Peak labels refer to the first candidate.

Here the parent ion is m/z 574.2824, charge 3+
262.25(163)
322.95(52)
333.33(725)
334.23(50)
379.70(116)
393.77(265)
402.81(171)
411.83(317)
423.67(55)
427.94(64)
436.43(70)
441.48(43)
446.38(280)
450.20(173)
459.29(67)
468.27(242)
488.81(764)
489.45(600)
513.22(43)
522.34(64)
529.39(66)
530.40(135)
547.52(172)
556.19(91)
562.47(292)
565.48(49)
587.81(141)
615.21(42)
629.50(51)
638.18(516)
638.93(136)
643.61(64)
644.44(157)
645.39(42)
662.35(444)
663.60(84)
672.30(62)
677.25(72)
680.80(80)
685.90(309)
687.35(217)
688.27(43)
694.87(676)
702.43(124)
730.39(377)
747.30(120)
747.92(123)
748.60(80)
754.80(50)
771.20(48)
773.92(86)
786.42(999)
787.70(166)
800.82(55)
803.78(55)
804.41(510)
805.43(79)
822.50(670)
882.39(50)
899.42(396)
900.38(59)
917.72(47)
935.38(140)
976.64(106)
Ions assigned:
m/z 786.42: b6
m/z 333.33: y3
m/z 694.87: b11²⁺
m/z 822.50: y7
m/z 638.18: b10²⁺
m/z 662.35: y6
m/z 899.42: b7
m/z 730.39: b12²⁺
m/z 411.83: y7²⁺
m/z 685.90: b11-H2O²⁺
m/z 446.38: y4
m/z 393.77: b6²⁺
m/z 468.27: y8²⁺
m/z 687.35: b5
m/z 450.20: b7²⁺
m/z 547.52: y5
m/z 402.81: y7-H2O²⁺
m/z 262.25: y2
m/z 644.44: y6-H2O
m/z 587.81: b9²⁺
m/z 530.40: b8²⁺ or y5-NH3
m/z 773.92: b13²⁺
m/z 529.39: y5-H2O
m/z 900.38: b7 M+1
m/z 688.27: b5 M+1
Match: KEEWNVLC[+57.0215]DTLASR 0.99
Formula: C73H117N21O25S
Theoretical neutral mass: 1719.8250 Da
Error: +0.2 ppm
Matched intensity: 62%
Observed mass: 1719.825 Da

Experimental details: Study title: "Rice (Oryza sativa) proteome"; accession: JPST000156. Organism: Oryza sativa. Sample conditions: material: undifferentiated cultured cells; extract: tryptic digest. Digestion was done with trypsin. The instrument in this experiment was LTQ Orbitrap. Fragment masses are of low resolution, good to about 0.5 m/z.